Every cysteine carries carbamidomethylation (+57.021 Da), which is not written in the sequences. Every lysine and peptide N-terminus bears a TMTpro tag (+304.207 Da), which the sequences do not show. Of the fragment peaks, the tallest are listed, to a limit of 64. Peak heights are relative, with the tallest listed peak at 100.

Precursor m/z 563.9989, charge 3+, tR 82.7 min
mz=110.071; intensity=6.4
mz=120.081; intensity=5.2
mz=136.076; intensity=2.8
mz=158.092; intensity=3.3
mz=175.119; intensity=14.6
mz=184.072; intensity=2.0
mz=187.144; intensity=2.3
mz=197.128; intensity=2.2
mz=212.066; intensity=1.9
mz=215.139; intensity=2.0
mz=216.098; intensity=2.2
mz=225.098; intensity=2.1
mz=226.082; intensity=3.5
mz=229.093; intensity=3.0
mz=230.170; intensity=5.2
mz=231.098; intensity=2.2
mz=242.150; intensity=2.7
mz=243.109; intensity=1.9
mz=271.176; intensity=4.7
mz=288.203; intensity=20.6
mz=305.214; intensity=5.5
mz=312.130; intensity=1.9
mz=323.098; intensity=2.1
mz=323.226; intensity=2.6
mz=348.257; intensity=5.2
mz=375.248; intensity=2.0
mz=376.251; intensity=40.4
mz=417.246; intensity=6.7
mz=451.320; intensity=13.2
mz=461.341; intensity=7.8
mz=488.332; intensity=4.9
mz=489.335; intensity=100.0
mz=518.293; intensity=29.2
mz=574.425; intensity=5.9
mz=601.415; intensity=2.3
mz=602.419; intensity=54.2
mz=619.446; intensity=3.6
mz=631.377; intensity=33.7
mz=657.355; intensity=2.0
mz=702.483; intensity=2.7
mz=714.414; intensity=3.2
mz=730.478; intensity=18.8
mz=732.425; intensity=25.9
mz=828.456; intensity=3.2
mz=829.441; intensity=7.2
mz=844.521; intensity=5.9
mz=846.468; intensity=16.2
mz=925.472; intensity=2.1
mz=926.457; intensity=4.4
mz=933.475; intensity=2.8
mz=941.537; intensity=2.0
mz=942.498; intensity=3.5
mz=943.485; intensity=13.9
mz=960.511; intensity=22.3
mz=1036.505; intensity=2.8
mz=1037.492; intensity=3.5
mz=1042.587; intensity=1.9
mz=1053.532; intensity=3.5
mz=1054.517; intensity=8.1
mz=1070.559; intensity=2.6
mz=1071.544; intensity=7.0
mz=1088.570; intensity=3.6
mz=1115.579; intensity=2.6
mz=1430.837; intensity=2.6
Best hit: ALLQNNTLTELR - secure
Mods: only the fixed ones
Intensity explained: 84%
Backbone bonds with an ion: 11 of 11
Measured neutral mass: 1688.975 Da
Stretches of unproven order: none
Fragment matches: y(1)-NH3+ 158.09, y(1)+ 175.12, internal TL-CO 187.14, internal TL-H2O 197.13, internal TL 215.14, internal NT 216.10, internal NN 229.09, internal TE 231.10, internal LQ 242.15, internal QN 243.11, y(2)-NH3+ 271.18, y(2)+ 288.20, tag ion 305.21, a(1)+ 348.26, b(1)+ 376.25, y(3)+ 417.25, a(2)+ 461.34, b(2)+ 489.34, y(4)+ 518.29, a(3)+ 574.43, b(3)+ 602.42, y(5)+ 631.38, a(4)+ 702.48, y(6)-H2O+ 714.41, b(4)+ 730.48, y(6)+ 732.43, y(7)-H2O+ 828.46, y(7)-NH3+ 829.44, b(5)+ 844.52, y(7)+ 846.47, b(6)-NH3+ 941.54, y(8)-H2O+ 942.50, y(8)-NH3+ 943.49, y(8)+ 960.51, b(7)-NH3+ 1042.59, y(9)-H2O+ 1070.56, y(9)-NH3+ 1071.54, y(9)+ 1088.57

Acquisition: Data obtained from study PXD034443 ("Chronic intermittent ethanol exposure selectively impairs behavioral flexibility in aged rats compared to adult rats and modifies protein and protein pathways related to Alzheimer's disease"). The analysed material came from Rattus norvegicus. Proteins were digested with trypsin. The instrument was Q Exactive HF.